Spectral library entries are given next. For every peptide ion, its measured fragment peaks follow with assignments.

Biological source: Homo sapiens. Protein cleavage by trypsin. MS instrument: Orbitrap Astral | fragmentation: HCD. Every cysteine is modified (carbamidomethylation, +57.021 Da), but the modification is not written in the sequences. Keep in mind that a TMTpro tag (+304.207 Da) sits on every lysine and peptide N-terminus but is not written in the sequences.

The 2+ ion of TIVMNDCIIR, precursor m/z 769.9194
115.087[6.25] / 157.108[6.75] y(1)-H2O / 175.119[40.37] y(1) / 217.142[8.31] / 230.169[7.87] /
247.104[5.89] / 271.175[6.87] y(2)-NH3 / 274.121[8.11] internal-CI / 305.214[10.27] intact tag / 375.231[6.13] /
406.262[22.50] b(1) / 443.235[7.49] / 449.734[5.92] / 491.350[12.15] a(2) / 519.344[6.90] b(2) /
561.316[100.00] y(4) / 606.234[7.10] / 618.412[34.49] b(3) / 626.686[9.47] / 676.341[9.86] y(5) /
703.383[6.04] / 734.394[8.21] / 747.905[11.48] / 749.452[10.86] b(4) / 841.910[5.90] /
921.432[12.86] y(7) / 978.534[10.07] b(6) / 990.224[6.99] / 1020.497[11.15] y(8) / 1133.580[10.41] y(9) /
1138.558[9.34] b(7) / 1361.664[8.86] / 1364.683[7.17] / 1366.698[10.95] / 1376.698[23.86] /
1377.698[50.11] / 1378.701[60.16] / 1380.704[19.51] / 1382.717[18.94] / 1383.718[54.22]
Conf.: 99%

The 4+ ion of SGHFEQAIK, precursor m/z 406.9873
110.071[8.71] immonium H / 120.080[14.05] immonium F / 157.135[1.88] / 277.117[2.67] internal-FE / 279.668[10.44] /
293.666[27.56] b(3)++ / 303.181[1.83] / 305.214[3.66] intact tag / 323.225[1.90] / 353.204[4.61] /
367.200[14.65] b(4)++ / 388.287[1.87] / 405.177[2.05] internal-FEQ / 417.726[5.02] / 422.719[1.68] b(5)-H2O++ /
431.227[2.00] / 431.722[35.69] b(5)++ / 440.236[16.25] / 444.532[1.95] / 449.267[6.70] b(2) /
450.317[6.10] / 451.319[100.00] y(1) / 462.247[1.65] / 479.807[2.04] / 481.755[7.81] /
487.235[3.20] b(6)-NH3++ / 495.251[3.27] / 495.751[42.43] b(6)++ / 502.333[1.95] / 517.777[1.62] /
522.263[2.92] b(7)-H2O++ / 530.766[3.15] / 531.269[25.88] b(7)++ / 558.329[3.64] a(3) / 564.404[4.81] y(2) /
578.358[1.81] / 586.327[18.29] b(3) / 606.936[2.23] / 652.342[2.12] / 862.444[1.72] b(5)
Conf.: 99%